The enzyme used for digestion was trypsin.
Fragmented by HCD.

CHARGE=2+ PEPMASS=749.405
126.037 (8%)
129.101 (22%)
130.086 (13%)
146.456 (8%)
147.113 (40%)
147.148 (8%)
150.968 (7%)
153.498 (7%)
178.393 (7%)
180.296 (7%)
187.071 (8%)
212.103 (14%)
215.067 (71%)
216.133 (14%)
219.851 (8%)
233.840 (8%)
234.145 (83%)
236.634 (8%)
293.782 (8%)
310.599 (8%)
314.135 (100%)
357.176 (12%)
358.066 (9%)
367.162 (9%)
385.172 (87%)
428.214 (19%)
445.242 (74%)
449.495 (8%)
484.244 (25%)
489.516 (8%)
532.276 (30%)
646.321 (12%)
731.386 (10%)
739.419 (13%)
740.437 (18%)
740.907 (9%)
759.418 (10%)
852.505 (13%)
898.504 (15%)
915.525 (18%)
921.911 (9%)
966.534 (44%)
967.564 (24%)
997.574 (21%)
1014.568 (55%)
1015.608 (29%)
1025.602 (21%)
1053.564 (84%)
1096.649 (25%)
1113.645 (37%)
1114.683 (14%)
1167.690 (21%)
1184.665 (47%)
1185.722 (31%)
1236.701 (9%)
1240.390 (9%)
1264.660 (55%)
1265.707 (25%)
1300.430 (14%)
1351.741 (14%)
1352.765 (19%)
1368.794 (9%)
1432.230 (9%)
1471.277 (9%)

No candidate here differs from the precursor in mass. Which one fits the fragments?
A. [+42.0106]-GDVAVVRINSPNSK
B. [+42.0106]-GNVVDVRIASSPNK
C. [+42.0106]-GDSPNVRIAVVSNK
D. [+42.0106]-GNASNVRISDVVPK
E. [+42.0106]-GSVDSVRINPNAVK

It is A, [+42.0106]-GDVAVVRINSPNSK. Count of matched b and y ions: 17 for A, 5 for B, 2 for C, 1 for D and 2 for E.

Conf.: 0.99
Interpreted peaks:
- y1-H2O, 129.101
- y1-NH3, 130.086
- y1, 147.113
- a2, 187.071
- internal PN, 212.103
- b2, 215.067
- y2-H2O, 216.133
- y2, 234.145
- b3, 314.135
- a4, 357.176
- b4-H2O, 367.162
- b4, 385.172
- y4-NH3, 428.214
- y4, 445.242
- b5, 484.244
- y5, 532.276
- y6, 646.321
- b7, 739.419
- b8, 852.505
- b9, 966.534
- y9, 1014.568
- b10, 1053.564
- y10, 1113.645
- y11, 1184.665
- b12, 1264.660